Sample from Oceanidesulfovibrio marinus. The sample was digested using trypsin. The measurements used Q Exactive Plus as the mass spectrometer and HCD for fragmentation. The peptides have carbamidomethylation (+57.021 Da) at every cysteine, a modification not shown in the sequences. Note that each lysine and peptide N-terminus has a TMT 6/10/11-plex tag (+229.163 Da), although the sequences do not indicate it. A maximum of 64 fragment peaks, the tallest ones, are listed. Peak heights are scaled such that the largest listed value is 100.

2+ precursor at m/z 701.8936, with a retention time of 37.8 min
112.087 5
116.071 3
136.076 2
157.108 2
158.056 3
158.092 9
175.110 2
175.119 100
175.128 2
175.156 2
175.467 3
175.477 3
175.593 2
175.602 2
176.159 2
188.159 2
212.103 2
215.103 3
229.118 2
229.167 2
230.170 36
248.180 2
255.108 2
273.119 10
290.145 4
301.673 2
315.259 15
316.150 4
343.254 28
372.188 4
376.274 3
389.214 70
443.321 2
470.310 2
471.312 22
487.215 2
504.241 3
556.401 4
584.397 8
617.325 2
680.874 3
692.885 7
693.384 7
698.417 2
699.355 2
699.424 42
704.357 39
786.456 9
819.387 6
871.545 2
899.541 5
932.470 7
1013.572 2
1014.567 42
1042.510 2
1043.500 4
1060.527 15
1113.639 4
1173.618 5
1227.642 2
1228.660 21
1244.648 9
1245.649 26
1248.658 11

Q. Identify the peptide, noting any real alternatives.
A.
1. LQIDSLDVDR - very strong, 99%

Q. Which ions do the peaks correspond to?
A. 175.12 (y1), 290.15 (y2), 389.21 (y3), 504.24 (y4), 617.33 (y5), 704.36 (y6), 819.39 (y7), 932.47 (y8), 1060.53 (y9), 343.25 (b1), 471.31 (b2), 584.40 (b3), 699.42 (b4), 786.46 (b5), 899.54 (b6), 1014.57 (b7), 1113.64 (b8), 1228.66 (b9), 157.11 (y1-H2O), 158.09 (y1-NH3), 273.12 (y2-NH3), 372.19 (y3-NH3), 487.22 (y4-NH3), 1042.51 (y9-H2O), 1043.50 (y9-NH3), 315.26 (a1), 443.32 (a2), 556.40 (a3), 871.55 (a6), 692.89 (precursor-H2O++), 693.38 (precursor-NH3++), 215.10 (internal DV), 229.12 (internal ID), 316.15 (internal IDS), 112.09 (imm R-NH3), 230.17 (cleaved tag)